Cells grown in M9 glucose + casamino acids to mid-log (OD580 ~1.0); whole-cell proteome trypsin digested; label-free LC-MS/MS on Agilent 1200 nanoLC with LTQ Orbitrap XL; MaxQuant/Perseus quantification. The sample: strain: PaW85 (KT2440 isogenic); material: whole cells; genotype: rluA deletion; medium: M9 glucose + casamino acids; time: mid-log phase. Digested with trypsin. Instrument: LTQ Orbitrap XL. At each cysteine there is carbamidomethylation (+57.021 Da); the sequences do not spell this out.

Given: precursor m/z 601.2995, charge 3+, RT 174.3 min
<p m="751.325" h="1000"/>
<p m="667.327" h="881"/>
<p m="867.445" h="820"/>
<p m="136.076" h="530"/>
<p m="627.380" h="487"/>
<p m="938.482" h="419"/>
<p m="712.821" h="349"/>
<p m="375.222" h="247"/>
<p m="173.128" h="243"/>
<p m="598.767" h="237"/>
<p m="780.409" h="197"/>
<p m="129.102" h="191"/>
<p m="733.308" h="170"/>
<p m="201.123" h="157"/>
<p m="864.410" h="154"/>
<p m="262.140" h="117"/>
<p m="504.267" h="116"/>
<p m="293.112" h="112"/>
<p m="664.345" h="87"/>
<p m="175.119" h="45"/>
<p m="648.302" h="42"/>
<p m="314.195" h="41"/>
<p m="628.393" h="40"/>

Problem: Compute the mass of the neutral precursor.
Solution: The neutral mass is 1800.877 Da, from (m/z − 1.00728) × 3.

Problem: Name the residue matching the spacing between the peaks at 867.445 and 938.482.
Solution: Gap: 71.037 | Match: alanine (A) | Residue mass: 71.037

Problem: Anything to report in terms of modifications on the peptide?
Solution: Nope.

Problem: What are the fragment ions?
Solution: 262.140 -> y2 +DK | 375.222 -> y3 +L | 504.267 -> y4 +E | 667.327 -> y5 +Y | 780.409 -> y6 +I | 867.445 -> y7 +S | 938.482 -> y8 +A | 751.325 -> b7 | 864.410 -> b8 +I | 129.102 -> y1-H2O | 733.308 -> b7-H2O | 173.128 -> internal-SI-CO | 201.123 -> internal-SI | 293.112 -> internal-YE | 136.076 -> immonium Y

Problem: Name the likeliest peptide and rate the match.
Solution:
- EKGSSFDIASIYELDK, confident, 99%

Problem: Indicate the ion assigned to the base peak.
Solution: m/z 751.325 is b7: the first 7 residues (EKGSSFD), charge 1+.